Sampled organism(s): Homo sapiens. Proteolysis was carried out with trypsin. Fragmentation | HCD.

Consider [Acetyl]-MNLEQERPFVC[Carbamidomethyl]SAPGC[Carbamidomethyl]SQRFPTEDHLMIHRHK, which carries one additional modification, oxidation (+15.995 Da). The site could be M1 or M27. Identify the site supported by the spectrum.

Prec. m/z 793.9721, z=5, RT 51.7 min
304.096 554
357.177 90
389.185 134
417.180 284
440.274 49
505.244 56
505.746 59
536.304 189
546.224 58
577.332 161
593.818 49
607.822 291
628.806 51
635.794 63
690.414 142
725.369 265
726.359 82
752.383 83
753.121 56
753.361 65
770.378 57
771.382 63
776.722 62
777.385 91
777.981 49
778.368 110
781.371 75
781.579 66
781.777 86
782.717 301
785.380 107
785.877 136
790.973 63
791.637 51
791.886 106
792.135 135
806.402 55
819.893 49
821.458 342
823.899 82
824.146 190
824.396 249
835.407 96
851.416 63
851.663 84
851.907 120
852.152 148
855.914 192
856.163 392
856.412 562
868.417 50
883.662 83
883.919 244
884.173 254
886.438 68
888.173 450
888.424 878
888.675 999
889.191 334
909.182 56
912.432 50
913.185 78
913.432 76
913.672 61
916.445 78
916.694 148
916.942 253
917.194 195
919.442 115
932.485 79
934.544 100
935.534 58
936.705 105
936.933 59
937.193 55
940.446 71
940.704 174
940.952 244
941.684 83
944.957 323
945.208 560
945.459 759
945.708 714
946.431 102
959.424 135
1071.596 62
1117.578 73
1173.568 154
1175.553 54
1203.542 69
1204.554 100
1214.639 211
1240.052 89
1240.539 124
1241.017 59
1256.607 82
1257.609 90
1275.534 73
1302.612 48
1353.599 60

Modification at M1 explains b(2) at 304.096, y(19)+++ at 782.717 and y(6) at 821.458; modification at M27 does not. The position is M1, as in [Acetyl]-M[Oxidation]NLEQERPFVC[Carbamidomethyl]SAPGC[Carbamidomethyl]SQRFPTEDHLMIHRHK.

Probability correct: 99%
Marked peaks: 304.096 b(2) | 389.185 a(3) | 417.180 b(3) | 440.274 y(3) | 536.304 y(8)++ | 546.224 b(4) | 577.332 y(4) | 593.818 y(9)++ | 690.414 y(5) | 782.717 y(19)+++ | 806.402 y(20)+++ | 821.458 y(6) | 835.407 y(21)+++ | 934.544 y(7) | 959.424 b(7) | 1071.596 y(8) | 1173.568 y(19)++ | 1175.553 a(9) | 1203.542 b(9) | 1204.554 b(9) iso1 | 1302.612 b(10)